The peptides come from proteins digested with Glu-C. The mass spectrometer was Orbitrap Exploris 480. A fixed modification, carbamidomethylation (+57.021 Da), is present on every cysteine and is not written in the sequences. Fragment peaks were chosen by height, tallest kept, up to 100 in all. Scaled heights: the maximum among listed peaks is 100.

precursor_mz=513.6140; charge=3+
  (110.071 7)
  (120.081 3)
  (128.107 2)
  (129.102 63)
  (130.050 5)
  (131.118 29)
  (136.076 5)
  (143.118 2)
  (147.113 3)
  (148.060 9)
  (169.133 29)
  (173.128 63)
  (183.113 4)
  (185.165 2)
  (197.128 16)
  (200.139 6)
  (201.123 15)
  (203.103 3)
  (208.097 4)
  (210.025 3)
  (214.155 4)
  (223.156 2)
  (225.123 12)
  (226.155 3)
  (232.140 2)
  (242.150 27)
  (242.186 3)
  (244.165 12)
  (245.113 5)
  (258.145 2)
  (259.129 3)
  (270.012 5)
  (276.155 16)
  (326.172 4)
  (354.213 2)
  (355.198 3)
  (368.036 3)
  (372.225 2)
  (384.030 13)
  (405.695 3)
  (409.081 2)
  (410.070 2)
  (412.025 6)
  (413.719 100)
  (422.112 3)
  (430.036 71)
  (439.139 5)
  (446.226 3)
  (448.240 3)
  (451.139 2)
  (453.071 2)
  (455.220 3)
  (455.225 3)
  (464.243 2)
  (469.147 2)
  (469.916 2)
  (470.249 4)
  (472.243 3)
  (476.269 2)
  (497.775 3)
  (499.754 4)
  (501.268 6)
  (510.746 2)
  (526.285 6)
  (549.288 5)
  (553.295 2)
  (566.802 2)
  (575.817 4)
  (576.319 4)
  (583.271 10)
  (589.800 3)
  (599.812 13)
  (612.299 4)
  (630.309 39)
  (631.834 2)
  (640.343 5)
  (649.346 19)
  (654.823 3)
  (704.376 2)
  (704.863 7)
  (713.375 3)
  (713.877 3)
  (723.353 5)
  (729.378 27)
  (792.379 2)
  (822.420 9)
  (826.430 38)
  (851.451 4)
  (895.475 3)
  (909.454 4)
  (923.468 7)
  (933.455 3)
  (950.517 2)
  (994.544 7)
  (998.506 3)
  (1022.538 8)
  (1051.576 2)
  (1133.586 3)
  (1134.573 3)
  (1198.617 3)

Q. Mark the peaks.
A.
y1 +E: 148.060
y2 +K: 276.155
y4 +SL: 476.269
y9: 998.506
y9++: 499.754
y10++ +V: 549.288
y11 +T: 1198.617
y11++: 599.812
y12++ +V: 649.346
y13++ +Q: 713.375
b2 +LQ: 242.150
y1-H2O: 130.050
y2-H2O: 258.145
y2-NH3: 259.129
y6-H2O: 630.309
y8-H2O: 923.468
y12-H2O++: 640.343
y13-H2O++: 704.376
y13-NH3++: 704.863
b2-NH3: 225.123
b11-H2O++: 566.802
a2: 214.155
imm H: 110.071
y13++ isotope: 713.877

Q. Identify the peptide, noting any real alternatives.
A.
- LQVTVGRHGDSLKE (high)

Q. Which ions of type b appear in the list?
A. b2.

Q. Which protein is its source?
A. Keratin, type II cytoskeletal 2 epidermal (KRT2, P35908), residues 378 to 391.